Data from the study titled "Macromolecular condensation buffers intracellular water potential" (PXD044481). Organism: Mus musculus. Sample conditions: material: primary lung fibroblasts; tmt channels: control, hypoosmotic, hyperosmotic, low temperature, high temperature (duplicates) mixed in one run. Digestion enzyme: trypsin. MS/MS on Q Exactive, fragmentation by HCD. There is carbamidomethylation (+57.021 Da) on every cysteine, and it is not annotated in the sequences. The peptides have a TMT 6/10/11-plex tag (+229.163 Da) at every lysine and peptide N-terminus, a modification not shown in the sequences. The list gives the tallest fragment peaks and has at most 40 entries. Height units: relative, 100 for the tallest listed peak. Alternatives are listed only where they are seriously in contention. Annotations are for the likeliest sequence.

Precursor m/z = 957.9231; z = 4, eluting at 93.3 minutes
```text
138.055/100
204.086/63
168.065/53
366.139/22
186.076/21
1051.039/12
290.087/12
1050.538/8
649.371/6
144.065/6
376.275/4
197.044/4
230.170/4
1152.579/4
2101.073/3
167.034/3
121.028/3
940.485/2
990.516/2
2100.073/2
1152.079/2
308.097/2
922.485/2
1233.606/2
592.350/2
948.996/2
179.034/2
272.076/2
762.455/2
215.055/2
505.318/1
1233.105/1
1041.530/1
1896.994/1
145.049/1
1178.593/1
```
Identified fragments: 138.055 ox HexNAc fragment; 144.065 ox HexNAc fragment; 168.065 ox HexNAc-2H2O; 186.076 ox HexNAc-H2O; 204.086 ox HexNAc; 230.170 intact tag; 290.087 ox NeuGc-H2O; 308.097 ox NeuGc; 366.139 ox HexHexNAc; 376.275 y1+; 505.318 y2+; 592.350 y3+; 649.371 y4+; 762.455 y5+; 922.485 y6+; 948.996 Y0++; 1050.538 Y1++; 1051.039 Y1++ isotope; 1152.079 Y2++; 1152.579 Y2++ isotope; 1233.105 Y3++; 1233.606 Y3++ isotope; 1896.994 Y0+; 2100.073 Y1+; 2101.073 Y1+ isotope
Candidate sequences:
1. N[Glycan:HexNAc4Hex5NeuGc1]SSLCALCIGSEK via the M+2 peak (confidence 90%)
Modified residues: an N-glycan of composition HexNAc4Hex5NeuGc1 on N1; Theoretical neutral mass: 3825.6570 Da; Protein match: Serotransferrin (TF, Q29443); Protein positions: 514-526; Organism: Bos taurus; Neutral mass: 3827.663 Da (M+2 peak)